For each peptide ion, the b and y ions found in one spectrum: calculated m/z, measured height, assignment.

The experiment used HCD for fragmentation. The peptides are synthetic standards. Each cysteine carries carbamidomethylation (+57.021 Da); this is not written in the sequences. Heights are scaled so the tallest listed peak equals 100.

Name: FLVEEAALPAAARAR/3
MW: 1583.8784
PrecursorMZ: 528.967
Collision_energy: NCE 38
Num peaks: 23
175.119 16 y1+
246.156 6 y2+
261.160 73 b2+
272.669 2 y5++
356.714 91 y7++
360.228 4 b3+
402.257 2 y3+
413.256 25 y8++
448.775 21 y9++
473.294 4 y4+
484.293 54 y10++
489.271 1 b4+
544.331 5 y5+
548.815 59 y11++
613.336 83 y12++
615.369 8 y6+
662.870 84 y13++
712.421 100 y7+
719.412 11 y14++
825.505 10 y8+
896.542 9 y9+
967.580 5 y10+
1096.622 2 y11+

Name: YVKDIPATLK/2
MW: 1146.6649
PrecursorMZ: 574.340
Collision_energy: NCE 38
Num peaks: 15
147.113 28 y1+
260.197 18 y2+
263.139 8 b2+
361.245 19 y3+
432.282 5 y4+
443.274 15 y8++
506.261 15 b4+
529.334 100 y5+
619.345 11 b5+
642.419 27 y6+
757.445 44 y7+
787.435 3 b7+
885.540 44 y8+
888.483 3 b8+
984.609 3 y9+

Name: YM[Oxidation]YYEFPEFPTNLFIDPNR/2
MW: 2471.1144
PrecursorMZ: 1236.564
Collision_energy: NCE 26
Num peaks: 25
175.119 3 y1+
311.106 28 b2+
386.215 63 y3+
474.169 31 b3+
501.242 40 y4+
614.326 14 y5+
637.233 15 b4+
761.394 23 y6+
766.275 33 b5+
780.396 9 y13++
853.930 12 y14++
874.478 6 y7+
913.344 70 b6+
988.521 3 y8+
1010.396 5 b7+
1081.515 11 y17++
1139.439 12 b8+
1186.621 70 y10+
1286.507 26 b9+
1333.690 19 y11+
1462.733 3 y12+
1559.785 100 y13+
1706.854 16 y14+
1711.735 2 b13+
1835.896 3 y15+

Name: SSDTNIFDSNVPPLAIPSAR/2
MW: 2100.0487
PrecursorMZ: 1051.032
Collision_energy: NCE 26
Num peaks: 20
175.119 2 y1+
430.241 47 y4+
505.189 4 b5+
543.325 13 y5+
614.362 8 y6+
618.273 13 b6+
765.341 4 b7+
824.499 5 y8+
880.368 2 b8+
921.552 100 y9+
967.400 2 b9+
1020.620 7 y10+
1081.443 4 b10+
1134.663 4 y11+
1180.512 32 b11+
1221.695 6 y12+
1336.722 9 y13+
1483.790 12 y14+
1558.738 2 b15+
1671.822 2 b16+

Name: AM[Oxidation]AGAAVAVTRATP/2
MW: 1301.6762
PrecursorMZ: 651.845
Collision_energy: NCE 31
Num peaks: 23
116.071 25 y1+
217.118 9 y2+
219.080 72 b2+
290.117 26 b3+
347.138 24 b4+
418.175 30 b5+
444.257 7 y4+
489.213 22 b6+
508.271 5 b11++
543.790 5 b12++
545.304 23 y5+
588.281 14 b7+
594.314 4 b13++
644.373 30 y6+
659.318 6 b8+
715.410 100 y7+
814.478 70 y8+
885.515 80 y9+
956.552 26 y10+
1013.574 55 y11+
1084.611 95 y12+
1086.572 4 b12+
1187.620 13 b13+

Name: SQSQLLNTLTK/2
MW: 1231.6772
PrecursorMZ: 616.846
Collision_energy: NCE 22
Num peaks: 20
147.113 6 y1+
216.098 98 b2+
248.160 13 y2+
303.130 12 b3+
361.245 5 y3+
431.188 8 b4+
462.292 8 y4+
509.301 9 y9++
544.273 16 b5+
573.330 4 y10++
576.335 27 y5+
657.357 7 b6+
689.419 43 y6+
771.400 2 b7+
802.503 31 y7+
872.447 2 b8+
930.562 18 y8+
985.531 2 b9+
1017.594 100 y9+
1086.579 2 b10+

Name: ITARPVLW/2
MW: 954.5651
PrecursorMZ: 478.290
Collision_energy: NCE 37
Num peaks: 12
205.097 46 y1+
215.139 11 b2+
270.169 4 b5++
318.181 13 y2+
442.277 21 b4+
514.302 6 y4+
539.330 4 b5+
638.398 59 b6+
670.404 4 y5+
741.441 66 y6+
751.482 38 b7+
842.488 100 y7+

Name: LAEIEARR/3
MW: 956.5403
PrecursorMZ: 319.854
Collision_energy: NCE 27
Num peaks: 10
175.119 9 y1+
185.128 3 b2+
201.632 7 y3++
266.154 2 y4++
322.696 17 y5++
387.217 36 y6++
402.257 2 y3+
422.735 100 y7++
531.300 4 y4+
644.384 2 y5+

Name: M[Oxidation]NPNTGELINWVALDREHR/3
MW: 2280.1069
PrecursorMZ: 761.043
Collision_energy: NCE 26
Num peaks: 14
175.119 4 y1+
262.086 40 b2+
299.164 3 y4++
312.178 6 y2+
597.322 3 y4+
648.334 3 y10++
704.876 4 y11++
825.939 4 y13++
854.450 23 y14++
904.974 14 y15++
961.995 10 y16++
986.461 3 b9+
1010.522 100 y17++
1067.543 6 y18++

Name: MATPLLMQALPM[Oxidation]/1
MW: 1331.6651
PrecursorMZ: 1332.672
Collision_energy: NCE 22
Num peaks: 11
263.106 6 y2+
376.190 2 y3+
575.286 4 y5+
627.353 5 b6+
706.326 3 y6+
758.394 5 b7+
886.453 10 b8+
957.490 36 b9+
1029.547 5 y9+
1070.574 100 b10+
1167.626 2 b11+